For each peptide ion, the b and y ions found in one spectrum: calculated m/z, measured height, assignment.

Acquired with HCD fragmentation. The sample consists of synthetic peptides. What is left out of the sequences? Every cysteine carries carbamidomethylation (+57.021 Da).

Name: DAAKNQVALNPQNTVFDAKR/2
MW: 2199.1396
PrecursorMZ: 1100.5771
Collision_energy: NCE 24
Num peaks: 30
175.119 380 y1
258.108 30 b3
303.214 50 y2
374.251 519 y3
386.203 50 b4
489.278 100 y4
500.246 120 b5
628.305 160 b6
636.346 150 y5
727.373 280 b7
735.415 60 y6
798.410 160 b8
836.462 50 y7
907.979 180 y16++
911.495 370 b9
972.026 190 y17++
1007.545 140 y18++
1025.537 559 b10
1043.064 669 y19++
1078.564 110 y9
1175.617 999 y10
1289.660 420 y11
1364.692 40 b13
1402.744 200 y12
1473.781 320 y13
1564.808 40 b15
1572.849 100 y14
1700.908 60 y15
1814.951 50 y16
1826.903 100 b17

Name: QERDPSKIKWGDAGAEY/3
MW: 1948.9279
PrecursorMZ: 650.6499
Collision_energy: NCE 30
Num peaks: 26
182.081 999 y1
258.108 50 b2
265.122 20 b4++
311.124 70 y2
382.161 10 y3
414.210 40 b3
421.212 30 b7++
477.754 60 b8++
529.237 659 b4
541.801 60 b9++
634.841 60 b10++
663.352 40 b11++
711.357 70 y13++
713.321 90 b6
720.865 100 b12++
756.384 140 b13++
784.894 340 b14++
820.413 869 b15++
841.416 110 b7
868.347 20 y8
884.934 689 b16++
954.500 110 b8
996.442 40 y9
1082.595 40 b9
1109.526 20 y10
1268.675 10 b10

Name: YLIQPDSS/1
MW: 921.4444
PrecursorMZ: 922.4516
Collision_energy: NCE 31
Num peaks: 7
193.082 20 y2
277.155 999 b2
308.109 30 y3
390.239 190 b3
405.162 579 y4
518.297 50 b4
533.220 60 y5